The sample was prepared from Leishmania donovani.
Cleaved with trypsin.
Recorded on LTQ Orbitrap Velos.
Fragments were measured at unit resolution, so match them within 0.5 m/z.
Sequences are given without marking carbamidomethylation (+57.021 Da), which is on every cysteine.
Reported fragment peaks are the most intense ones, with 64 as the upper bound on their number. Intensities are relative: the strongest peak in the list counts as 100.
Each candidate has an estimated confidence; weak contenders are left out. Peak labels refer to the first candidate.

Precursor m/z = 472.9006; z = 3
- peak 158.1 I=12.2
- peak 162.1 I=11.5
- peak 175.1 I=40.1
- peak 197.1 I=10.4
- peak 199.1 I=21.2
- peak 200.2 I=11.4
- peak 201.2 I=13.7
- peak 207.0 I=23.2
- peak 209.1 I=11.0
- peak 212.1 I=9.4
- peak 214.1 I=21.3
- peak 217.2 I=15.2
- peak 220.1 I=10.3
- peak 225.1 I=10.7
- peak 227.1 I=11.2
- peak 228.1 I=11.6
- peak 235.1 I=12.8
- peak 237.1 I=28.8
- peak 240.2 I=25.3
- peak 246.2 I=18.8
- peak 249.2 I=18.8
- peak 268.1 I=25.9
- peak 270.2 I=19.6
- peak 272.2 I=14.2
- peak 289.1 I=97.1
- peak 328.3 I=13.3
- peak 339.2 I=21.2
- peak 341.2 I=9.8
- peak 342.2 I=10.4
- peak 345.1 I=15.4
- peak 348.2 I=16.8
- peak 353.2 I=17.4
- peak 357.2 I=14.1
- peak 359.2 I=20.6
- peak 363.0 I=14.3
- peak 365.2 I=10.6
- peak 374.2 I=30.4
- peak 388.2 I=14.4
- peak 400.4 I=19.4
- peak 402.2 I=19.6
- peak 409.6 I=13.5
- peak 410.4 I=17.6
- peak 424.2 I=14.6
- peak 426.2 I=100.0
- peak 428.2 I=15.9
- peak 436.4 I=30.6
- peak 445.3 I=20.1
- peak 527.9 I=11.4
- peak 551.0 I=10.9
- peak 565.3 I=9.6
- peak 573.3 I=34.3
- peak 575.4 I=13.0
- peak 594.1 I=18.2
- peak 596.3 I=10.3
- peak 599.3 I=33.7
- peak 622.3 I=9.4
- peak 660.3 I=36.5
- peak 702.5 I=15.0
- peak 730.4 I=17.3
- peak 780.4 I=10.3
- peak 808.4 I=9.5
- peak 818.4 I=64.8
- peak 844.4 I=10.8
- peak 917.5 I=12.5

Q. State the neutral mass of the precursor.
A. Applying (m/z − 1.00728) × 3 yields 1415.680 Da.

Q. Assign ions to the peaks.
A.
  175.1 y1+ +R
  289.1 y3+ +GG
  426.2 y4+ +H
  573.3 y5+ +F
  660.3 y6+ +S
  818.4 y8+ +GT
  409.6 y8++
  917.5 y9+ +V
  527.9 y10++ +H
  235.1 b2+ +FS
  599.3 b5+ +QHV
  844.4 b8+ +GTS
  158.1 y1-NH3+
  272.2 y3-NH3+
  345.1 b3-H2O+
  214.1 y2-H2O+ or y4++

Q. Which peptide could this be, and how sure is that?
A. FSQHVGTSFHGGR
How sure: 99%

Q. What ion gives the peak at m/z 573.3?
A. m/z 573.3 is assigned as y5+, that is, the last 5 residues (FHGGR), charge 1+.

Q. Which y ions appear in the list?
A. y1, y3, y4, y5, y6, y8, y9 and y10.

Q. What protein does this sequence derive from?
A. Small ribosomal subunit protein uS2 (LdCL_360059600, A0A3Q8IWD8), residues 93 to 105; it is shared, with other genes numbering 2.